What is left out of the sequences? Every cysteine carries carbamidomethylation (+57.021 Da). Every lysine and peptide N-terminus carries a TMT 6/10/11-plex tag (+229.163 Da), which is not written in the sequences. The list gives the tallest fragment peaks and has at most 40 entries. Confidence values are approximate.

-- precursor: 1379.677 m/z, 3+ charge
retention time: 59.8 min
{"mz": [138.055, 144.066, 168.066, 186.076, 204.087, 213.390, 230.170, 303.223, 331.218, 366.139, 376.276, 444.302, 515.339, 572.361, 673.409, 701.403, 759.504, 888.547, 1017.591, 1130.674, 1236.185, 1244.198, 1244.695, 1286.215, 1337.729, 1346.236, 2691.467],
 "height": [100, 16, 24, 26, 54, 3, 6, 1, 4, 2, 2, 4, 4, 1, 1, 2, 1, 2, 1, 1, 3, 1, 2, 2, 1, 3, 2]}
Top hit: unidentified
Precursor neutral mass: 4136.009 Da

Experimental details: Species sampled: Mus musculus. Conditions of this sample: run type: fraction series; material: hippocampus; time: 12 months of age; extract: RIPA-insoluble fraction (8 M urea, 2% SDS); tmt mix: wild type and N40K transgenic; fraction: 35. The enzyme used for digestion was trypsin. The mass spectrometer used was Q Exactive HF, with HCD as the fragmentation method.